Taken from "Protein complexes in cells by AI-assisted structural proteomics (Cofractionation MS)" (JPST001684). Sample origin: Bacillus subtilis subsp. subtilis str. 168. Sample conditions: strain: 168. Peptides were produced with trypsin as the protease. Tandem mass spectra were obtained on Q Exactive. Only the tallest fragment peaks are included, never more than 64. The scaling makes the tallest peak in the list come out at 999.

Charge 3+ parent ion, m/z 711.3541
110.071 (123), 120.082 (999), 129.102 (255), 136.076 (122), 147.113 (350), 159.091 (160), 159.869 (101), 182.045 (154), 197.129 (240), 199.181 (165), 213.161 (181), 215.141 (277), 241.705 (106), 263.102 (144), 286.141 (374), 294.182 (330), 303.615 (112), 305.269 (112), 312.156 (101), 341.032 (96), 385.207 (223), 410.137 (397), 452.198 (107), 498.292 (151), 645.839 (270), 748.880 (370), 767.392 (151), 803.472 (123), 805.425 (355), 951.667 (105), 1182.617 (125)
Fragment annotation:
120.082: immonium F
129.102: y1-H2O
147.113: y1
197.129: int LT-H2O
213.161: int IV
215.141: int LT
263.102: b2
294.182: y2
410.137: b3
748.880: y13(2+)
767.392: y6
805.425: y14(2+)
Proposed sequence: FDM[+15.9949]LLTDVSDIVKDTEFK (0.90)
Mods: oxidation on M3 | Formula: C95H150N20O33S | Monoisotopic mass: 2131.0395 Da | Share of listed intensity explained: 59% | Cleavages seen: 7 of 17 | Neutral mass: 2131.040 Da